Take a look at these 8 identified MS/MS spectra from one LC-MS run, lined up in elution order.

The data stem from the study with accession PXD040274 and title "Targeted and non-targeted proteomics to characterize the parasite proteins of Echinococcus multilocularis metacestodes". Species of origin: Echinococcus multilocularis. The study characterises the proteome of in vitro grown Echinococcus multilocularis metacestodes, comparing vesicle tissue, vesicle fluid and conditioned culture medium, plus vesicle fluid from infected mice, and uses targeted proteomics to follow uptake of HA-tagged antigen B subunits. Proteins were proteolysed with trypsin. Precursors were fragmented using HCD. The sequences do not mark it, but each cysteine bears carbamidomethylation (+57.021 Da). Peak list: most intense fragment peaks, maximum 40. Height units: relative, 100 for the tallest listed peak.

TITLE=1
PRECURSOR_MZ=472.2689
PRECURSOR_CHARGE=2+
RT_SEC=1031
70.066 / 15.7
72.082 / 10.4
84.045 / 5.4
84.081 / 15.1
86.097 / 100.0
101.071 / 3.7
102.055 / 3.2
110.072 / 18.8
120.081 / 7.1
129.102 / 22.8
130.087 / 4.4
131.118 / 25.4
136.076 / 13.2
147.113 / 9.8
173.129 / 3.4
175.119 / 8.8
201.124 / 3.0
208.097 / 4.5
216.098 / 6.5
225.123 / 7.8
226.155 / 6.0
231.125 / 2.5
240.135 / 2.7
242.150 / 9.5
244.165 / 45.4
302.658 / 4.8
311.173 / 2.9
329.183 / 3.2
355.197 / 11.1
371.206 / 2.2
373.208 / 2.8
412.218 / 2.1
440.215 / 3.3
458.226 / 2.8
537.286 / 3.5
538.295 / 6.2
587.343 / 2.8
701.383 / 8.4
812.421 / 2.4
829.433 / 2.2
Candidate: LQNTLEPK isolated at M+1 - 99%
Cleavages seen: 5 of 7
Species: Echinococcus multilocularis
Ions assigned: 147.113 (y(1)+); 244.165 (y(2)+); 373.208 (y(3)+); 587.343 (y(5)+); 701.383 (y(6)+); 242.150 (b(2)+); 129.102 (y(1)-H2O+); 130.087 (y(1)-NH3+); 226.155 (y(2)-H2O+); 355.197 (y(3)-H2O+); 812.421 (y(7)-NH3+); 225.123 (b(2)-NH3+); 440.215 (b(4)-NH3+); 216.098 (int NT); 311.173 (int NTL-H2O); 329.183 (int NTL); 458.226 (int NTLE); 70.066 (imm. P); 84.045 (imm. E-H2O); 84.081 (imm. K-NH3); 86.097 (imm. L/I); 101.071 (imm. Q); 102.055 (imm. E)

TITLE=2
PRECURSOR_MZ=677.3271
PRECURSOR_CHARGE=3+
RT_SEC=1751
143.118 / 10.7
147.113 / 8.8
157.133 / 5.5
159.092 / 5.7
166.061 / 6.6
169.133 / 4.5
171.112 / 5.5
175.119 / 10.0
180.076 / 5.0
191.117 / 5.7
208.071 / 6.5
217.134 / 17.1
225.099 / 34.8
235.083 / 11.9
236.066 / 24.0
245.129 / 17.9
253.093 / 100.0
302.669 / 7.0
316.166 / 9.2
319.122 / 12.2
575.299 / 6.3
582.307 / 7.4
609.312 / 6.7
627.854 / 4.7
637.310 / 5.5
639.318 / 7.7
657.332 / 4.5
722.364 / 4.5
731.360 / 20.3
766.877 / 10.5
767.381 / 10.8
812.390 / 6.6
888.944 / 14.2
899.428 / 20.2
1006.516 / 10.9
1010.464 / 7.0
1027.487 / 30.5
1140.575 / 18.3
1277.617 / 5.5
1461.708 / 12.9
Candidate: DHPFAPSHLQSTEMLYR isolated at M+1 - 99%
Cleavages seen: 10 of 16
Species: Echinococcus multilocularis
Ions assigned: 175.119 (y(1)+); 582.307 (y(4)+); 812.390 (y(6)+); 899.428 (y(7)+); 1027.487 (y(8)+); 1140.575 (y(9)+); 1277.617 (y(10)+); 639.318 (y(10)++); 1461.708 (y(12)+); 731.360 (y(12)++); 766.877 (y(13)++); 888.944 (y(15)++); 253.093 (b(2)+); 1010.464 (y(8)-NH3+); 722.364 (y(12)-H2O++); 235.083 (b(2)-H2O+); 225.099 (a(2)+); 217.134 (int PF-CO); 245.129 (int PF); 316.166 (int PFA); 637.310 (int PFAPSH); 767.381 (y(13)++ iso1)

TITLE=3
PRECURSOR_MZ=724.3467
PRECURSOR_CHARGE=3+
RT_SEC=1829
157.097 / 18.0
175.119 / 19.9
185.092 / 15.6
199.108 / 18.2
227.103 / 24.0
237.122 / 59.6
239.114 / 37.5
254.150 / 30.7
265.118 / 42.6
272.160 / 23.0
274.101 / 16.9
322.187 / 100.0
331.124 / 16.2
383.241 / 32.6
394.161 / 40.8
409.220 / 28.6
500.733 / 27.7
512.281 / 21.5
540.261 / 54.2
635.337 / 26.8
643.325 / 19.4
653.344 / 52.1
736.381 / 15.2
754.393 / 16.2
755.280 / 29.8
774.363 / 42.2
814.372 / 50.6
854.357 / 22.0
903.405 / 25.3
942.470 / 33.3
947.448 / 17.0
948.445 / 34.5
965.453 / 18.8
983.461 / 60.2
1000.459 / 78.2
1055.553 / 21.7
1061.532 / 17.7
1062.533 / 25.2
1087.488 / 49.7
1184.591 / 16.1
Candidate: HTVAMLTGDGVSPEMMEHVK isolated at M+2 - 99%
Cleavages seen: 13 of 19
Species: Echinococcus multilocularis
Ions assigned: 383.241 (y(3)+); 512.281 (y(4)+); 643.325 (y(5)+); 774.363 (y(6)+); 903.405 (y(7)+); 1000.459 (y(8)+); 500.733 (y(8)++); 1087.488 (y(9)+); 239.114 (b(2)+); 409.220 (b(4)+); 540.261 (b(5)+); 653.344 (b(6)+); 754.393 (b(7)+); 983.461 (b(10)+); 635.337 (b(6)-H2O+); 736.381 (b(7)-H2O+); 965.453 (b(10)-H2O+); 157.097 (int GV); 185.092 (int SP); 199.108 (int PE-CO); 227.103 (int PE); 254.150 (int TVA-H2O); 272.160 (int TVA); 274.101 (int TGD); 331.124 (int TGDG); 755.280 (int PEMMEH)

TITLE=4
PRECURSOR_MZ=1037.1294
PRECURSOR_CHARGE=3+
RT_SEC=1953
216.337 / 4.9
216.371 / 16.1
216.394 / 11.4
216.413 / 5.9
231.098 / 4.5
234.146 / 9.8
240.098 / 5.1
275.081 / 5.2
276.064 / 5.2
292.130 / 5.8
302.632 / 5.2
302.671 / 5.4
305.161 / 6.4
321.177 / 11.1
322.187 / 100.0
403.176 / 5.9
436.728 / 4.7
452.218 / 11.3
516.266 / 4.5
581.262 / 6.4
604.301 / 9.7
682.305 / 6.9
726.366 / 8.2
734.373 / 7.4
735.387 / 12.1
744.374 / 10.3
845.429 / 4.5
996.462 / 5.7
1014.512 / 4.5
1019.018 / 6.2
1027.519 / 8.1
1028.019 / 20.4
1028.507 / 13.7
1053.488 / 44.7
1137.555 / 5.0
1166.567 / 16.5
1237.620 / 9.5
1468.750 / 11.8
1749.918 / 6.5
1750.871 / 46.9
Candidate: EVCNKITECDSDYQQAIGSNLTEMSSK isolated at M+2 - 90%
Cleavages seen: 11 of 26
Species: Echinococcus multilocularis
Ions assigned: 234.146 (y(2)+); 321.177 (y(3)+); 452.218 (y(4)+); 581.262 (y(5)+); 682.305 (y(6)+); 996.462 (y(9)+); 1053.488 (y(10)+); 1166.567 (y(11)+); 1237.620 (y(12)+); 744.374 (b(6)+); 845.429 (b(7)+); 726.366 (b(6)-H2O+); 403.176 (int CNK)

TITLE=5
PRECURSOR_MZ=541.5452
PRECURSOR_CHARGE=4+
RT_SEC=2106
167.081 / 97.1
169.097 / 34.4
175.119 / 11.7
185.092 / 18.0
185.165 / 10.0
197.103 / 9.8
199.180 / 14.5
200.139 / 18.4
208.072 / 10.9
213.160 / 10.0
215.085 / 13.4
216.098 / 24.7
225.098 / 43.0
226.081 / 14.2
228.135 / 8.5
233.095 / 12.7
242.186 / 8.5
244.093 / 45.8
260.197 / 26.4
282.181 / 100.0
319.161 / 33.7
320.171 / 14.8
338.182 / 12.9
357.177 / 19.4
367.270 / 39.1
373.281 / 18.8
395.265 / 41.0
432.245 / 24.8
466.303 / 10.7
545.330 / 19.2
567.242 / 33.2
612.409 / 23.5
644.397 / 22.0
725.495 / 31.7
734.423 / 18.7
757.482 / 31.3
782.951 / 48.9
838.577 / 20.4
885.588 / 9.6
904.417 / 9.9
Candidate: EMLSHPPAGEDIKLVLIGDK isolated at M+1 - 90%
Cleavages seen: 7 of 19
Species: Echinococcus multilocularis
Ions assigned: 319.161 (y(3)+); 432.245 (y(4)+); 545.330 (y(5)+); 644.397 (y(6)+); 757.482 (y(7)+); 734.423 (y(14)++); 782.951 (y(15)++); 233.095 (a(2)+); 320.171 (int LSH-H2O); 338.182 (int LSH); 567.242 (int PPAGED)

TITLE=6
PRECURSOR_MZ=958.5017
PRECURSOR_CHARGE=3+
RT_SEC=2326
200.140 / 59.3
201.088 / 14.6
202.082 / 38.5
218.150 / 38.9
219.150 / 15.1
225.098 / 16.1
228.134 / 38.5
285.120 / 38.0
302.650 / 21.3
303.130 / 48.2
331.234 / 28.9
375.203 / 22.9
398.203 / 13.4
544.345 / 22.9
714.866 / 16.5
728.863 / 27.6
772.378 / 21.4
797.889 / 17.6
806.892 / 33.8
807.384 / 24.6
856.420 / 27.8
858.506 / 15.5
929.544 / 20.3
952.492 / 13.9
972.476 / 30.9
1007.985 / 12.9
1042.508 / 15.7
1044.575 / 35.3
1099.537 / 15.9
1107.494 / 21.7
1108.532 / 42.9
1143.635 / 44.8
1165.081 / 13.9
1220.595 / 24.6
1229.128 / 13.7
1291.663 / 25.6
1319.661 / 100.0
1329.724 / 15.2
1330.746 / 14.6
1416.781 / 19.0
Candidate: SNTISAFDRDLVHSSVVDASNINVLAK isolated at M+1 - 99%
Cleavages seen: 16 of 26
Species: Echinococcus multilocularis
Ions assigned: 218.150 (y(2)+); 331.234 (y(3)+); 544.345 (y(5)+); 858.506 (y(8)+); 929.544 (y(9)+); 1044.575 (y(10)+); 1143.635 (y(11)+); 1329.724 (y(13)+); 1416.781 (y(14)+); 1229.128 (y(23)++); 202.082 (b(2)+); 303.130 (b(3)+); 1107.494 (b(10)+); 1220.595 (b(11)+); 1319.661 (b(12)+); 728.863 (b(13)++); 772.378 (b(14)++); 972.476 (b(18)++); 1007.985 (b(19)++); 1108.532 (b(21)++); 1165.081 (b(22)++); 200.140 (y(2)-H2O+); 285.120 (b(3)-H2O+); 398.203 (b(4)-H2O+); 806.892 (b(15)-H2O++); 807.384 (b(15)-NH3++); 856.420 (b(16)-H2O++); 1042.508 (b(20)-H2O++); 1099.537 (b(21)-H2O++); 1291.663 (a(12)+); 952.492 (precursor-NH3+++); 225.098 (int HS); 228.134 (int NI)

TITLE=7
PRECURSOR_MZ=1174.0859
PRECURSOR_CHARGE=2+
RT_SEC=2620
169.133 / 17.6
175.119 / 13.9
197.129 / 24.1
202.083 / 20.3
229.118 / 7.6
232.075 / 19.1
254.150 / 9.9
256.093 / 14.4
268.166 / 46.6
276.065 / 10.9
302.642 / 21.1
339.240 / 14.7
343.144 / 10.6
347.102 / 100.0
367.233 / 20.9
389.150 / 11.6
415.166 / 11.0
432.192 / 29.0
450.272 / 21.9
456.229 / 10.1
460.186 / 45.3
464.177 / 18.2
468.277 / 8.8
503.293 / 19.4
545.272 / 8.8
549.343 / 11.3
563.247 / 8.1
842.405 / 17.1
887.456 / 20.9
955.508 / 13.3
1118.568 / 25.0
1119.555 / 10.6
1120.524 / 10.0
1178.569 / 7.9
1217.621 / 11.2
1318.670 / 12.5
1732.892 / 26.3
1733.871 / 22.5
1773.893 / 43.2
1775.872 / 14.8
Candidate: ACDLIPGGMLTVYLSHDSQLR isolated at M+1 - 99%
Cleavages seen: 11 of 20
Species: Echinococcus multilocularis
Ions assigned: 175.119 (y(1)+); 503.293 (y(4)+); 842.405 (y(7)+); 955.508 (y(8)+); 1118.568 (y(9)+); 1217.621 (y(10)+); 1318.670 (y(11)+); 1773.893 (y(16)+); 887.456 (y(16)++); 232.075 (b(2)+); 347.102 (b(3)+); 460.186 (b(4)+); 432.192 (a(4)+); 229.118 (int DL); 268.166 (int IPG); 276.065 (int CD); 343.144 (int PGGM); 389.150 (int CDL); 456.229 (int PGGML)

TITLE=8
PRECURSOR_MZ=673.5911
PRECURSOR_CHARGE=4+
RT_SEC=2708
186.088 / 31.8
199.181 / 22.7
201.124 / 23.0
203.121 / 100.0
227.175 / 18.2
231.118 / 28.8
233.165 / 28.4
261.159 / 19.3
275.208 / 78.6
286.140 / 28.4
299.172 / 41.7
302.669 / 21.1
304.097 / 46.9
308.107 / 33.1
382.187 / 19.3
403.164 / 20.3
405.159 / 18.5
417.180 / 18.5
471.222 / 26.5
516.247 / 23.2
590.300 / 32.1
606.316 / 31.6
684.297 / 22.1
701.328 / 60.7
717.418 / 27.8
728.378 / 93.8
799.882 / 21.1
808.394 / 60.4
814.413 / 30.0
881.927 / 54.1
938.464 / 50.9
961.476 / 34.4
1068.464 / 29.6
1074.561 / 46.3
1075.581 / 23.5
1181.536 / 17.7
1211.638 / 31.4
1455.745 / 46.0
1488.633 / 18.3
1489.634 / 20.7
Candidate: VMGDLGQILFCPFHLEDEEAIKK isolated at M+2 - 99%
Cleavages seen: 13 of 22
Species: Echinococcus multilocularis
Ions assigned: 275.208 (y(2)+); 717.418 (y(6)+); 961.476 (y(8)+); 1211.638 (y(10)+); 606.316 (y(10)++); 1455.745 (y(12)+); 728.378 (y(12)++); 881.927 (y(14)++); 938.464 (y(15)++); 231.118 (b(2)+); 403.164 (b(4)+); 516.247 (b(5)+); 701.328 (b(7)+); 814.413 (b(8)+); 1074.561 (b(10)+); 808.394 (b(14)++); 684.297 (b(7)-NH3+); 799.882 (b(14)-NH3++); 203.121 (a(2)+); 186.088 (int GQ); 199.181 (int IL-CO); 227.175 (int IL); 233.165 (int LF-CO); 261.159 (int LF); 286.140 (int GDL); 299.172 (int LGQ); 304.097 (int MGD); 308.107 (int FC); 382.187 (int PFH); 405.159 (int FCP); 417.180 (int MGDL)